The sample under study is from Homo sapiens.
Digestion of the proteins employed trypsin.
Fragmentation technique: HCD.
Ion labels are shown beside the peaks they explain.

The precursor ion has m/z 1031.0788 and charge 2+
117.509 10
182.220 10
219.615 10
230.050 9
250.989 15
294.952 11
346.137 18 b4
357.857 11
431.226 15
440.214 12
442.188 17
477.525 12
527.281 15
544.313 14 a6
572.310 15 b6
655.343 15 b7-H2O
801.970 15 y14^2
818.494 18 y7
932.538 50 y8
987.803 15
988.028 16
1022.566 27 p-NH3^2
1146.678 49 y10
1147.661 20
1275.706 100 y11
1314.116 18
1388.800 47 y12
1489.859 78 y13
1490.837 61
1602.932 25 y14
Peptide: SSGNLLTIETLNGTMILKR
Conf.: highly likely
Next best: none
Mods: none | Calculated mass: 2060.1300 Da | Precursor mass error: +6.3 ppm | Bonds covered: 8 of 18 | Protein: Cytohesin-interacting protein (CYTIP, O60759) | Position in protein: 153-171 | Species: Homo sapiens | Precursor neutral mass: 2060.143 Da | Stretches of unproven order: S1-N4, T10-L11, G13-R19